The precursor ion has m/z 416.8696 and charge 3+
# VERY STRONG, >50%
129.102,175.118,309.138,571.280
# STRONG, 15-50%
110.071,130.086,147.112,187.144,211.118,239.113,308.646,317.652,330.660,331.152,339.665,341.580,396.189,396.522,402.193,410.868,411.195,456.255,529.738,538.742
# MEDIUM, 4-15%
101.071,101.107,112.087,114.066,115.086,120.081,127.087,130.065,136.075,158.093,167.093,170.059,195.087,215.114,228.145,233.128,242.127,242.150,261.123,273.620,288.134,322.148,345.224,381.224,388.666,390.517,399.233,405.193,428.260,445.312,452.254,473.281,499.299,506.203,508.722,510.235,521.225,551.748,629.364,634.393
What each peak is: -
Interpretation: unassigned

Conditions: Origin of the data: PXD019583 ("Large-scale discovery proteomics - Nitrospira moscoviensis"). Biological source: Nitrospira moscoviensis. Digestion protease: trypsin. The instrument used was Q Exactive.